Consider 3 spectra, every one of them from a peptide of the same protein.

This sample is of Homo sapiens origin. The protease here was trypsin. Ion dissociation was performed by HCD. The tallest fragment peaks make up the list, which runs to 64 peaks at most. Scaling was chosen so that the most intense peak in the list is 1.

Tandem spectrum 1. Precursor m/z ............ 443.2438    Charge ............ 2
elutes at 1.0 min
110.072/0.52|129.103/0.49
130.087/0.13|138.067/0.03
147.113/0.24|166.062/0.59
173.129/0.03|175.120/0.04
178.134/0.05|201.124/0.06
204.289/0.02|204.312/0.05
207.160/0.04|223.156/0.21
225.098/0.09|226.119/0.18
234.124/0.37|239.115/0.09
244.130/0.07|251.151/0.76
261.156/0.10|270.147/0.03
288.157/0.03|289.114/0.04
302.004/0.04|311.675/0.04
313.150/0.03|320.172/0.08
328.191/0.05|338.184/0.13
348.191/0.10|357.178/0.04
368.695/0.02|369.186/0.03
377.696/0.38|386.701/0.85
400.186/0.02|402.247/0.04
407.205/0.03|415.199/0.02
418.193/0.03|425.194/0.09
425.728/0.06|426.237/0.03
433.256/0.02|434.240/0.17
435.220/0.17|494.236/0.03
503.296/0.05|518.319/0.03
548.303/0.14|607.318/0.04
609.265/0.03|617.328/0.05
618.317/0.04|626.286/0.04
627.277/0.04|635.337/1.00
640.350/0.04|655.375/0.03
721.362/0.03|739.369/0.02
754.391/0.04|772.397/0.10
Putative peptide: IHSLSSNK
ID confidence: very high
What each peak is: 110.072 is H immonium | 129.103 is y1-H2O | 130.087 is y1-NH3 | 147.113 is y1 | 173.129 is SL-CO internal | 201.124 is SL internal | 223.156 is a2 | 225.098 is HS internal | 244.130 is y2-NH3 | 251.151 is b2 | 261.156 is y2 | 270.147 is SLS-H2O internal | 288.157 is SLS internal | 289.114 is SSN internal | 320.172 is b3-H2O | 338.184 is b3 | 348.191 is y3 | 377.696 is y7-H2O++ | 386.701 is y7++ | 418.193 is y4-NH3 | 433.256 is b4-H2O | 434.240 is parent-H2O++ | 435.220 is y4 | 548.303 is y5 | 607.318 is b6-H2O | 617.328 is y6-H2O | 635.337 is y6 | 721.362 is b7-H2O | 739.369 is b7 | 754.391 is y7-H2O | 772.397 is y7

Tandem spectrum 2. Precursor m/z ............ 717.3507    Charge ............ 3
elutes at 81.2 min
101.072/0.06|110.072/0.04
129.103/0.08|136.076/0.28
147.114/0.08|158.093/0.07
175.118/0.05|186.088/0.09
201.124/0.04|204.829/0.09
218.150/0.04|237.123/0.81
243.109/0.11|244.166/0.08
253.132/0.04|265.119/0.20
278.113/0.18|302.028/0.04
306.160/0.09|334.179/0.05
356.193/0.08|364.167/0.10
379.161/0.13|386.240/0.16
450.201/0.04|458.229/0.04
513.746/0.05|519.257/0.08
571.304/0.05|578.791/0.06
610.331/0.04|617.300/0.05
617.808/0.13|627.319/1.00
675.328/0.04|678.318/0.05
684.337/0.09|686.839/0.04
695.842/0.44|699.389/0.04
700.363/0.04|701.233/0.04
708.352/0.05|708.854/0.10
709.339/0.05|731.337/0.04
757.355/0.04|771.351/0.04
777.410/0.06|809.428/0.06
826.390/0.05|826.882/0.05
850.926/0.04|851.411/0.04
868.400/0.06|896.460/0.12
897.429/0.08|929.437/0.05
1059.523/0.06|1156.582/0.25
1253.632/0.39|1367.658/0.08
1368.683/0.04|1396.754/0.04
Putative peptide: TYNAGLYNPPYSAQSHPAAK
ID confidence: very high
What each peak is: 101.072 is Q immonium | 110.072 is H immonium | 129.103 is y1-H2O | 136.076 is Y immonium | 147.114 is y1 | 158.093 is NA-CO internal | 186.088 is NA internal | 201.124 is y2-NH3 | 218.150 is y2 | 237.123 is a2 | 243.109 is NAG internal | 265.119 is b2 | 278.113 is YN internal | 334.179 is GLY internal | 356.193 is NAGL internal | 379.161 is b3 | 386.240 is y4 | 450.201 is b4 | 578.791 is y11++ | 610.331 is y6 | 627.319 is y12++ | 675.328 is y13-H2O++ | 684.337 is y13++ | 757.355 is y14-NH3++ | 809.428 is y8 | 850.926 is y16++ | 896.460 is y9 | 1059.523 is y10 | 1156.582 is y11 | 1253.632 is y12

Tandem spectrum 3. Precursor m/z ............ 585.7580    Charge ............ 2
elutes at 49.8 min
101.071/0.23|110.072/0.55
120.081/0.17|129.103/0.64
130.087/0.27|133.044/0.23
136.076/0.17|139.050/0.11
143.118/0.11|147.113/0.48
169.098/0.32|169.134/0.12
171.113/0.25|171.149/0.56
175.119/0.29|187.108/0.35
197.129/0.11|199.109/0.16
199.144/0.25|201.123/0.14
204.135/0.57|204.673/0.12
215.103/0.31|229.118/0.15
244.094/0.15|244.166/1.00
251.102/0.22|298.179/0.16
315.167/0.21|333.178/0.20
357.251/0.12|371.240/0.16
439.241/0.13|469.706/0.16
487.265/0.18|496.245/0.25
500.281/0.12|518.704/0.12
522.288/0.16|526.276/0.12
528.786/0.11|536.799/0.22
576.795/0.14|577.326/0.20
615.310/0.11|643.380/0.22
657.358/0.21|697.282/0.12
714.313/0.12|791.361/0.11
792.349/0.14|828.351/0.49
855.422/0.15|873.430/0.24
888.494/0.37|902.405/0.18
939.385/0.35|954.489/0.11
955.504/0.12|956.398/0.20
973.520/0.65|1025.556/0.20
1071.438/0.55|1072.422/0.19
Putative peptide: VDQNW[Dioxidation]YEGK
ID confidence: high
What each peak is: 101.071 is Q immonium | 129.103 is y1-H2O | 130.087 is y1-NH3 | 136.076 is Y immonium | 147.113 is y1 | 187.108 is a2 | 204.135 is y2 | 215.103 is b2 | 315.167 is a3 | 333.178 is y3 | 469.706 is y7-H2O++ | 496.245 is y4 | 697.282 is y5-NH3 | 714.313 is y5 | 828.351 is y6 | 939.385 is y7-NH3 | 1071.438 is y8

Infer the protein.
Sorbin and SH3 domain-containing protein 2 (SORBS2, O94875).

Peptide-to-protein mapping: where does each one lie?
TYNAGLYNPPYSAQSHPAAK (123-142), VDQNWYEGK (971-979), IHSLSSNK (1021-1028).

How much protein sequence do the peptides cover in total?
Sequence coverage: 37/1100 residues, 3%.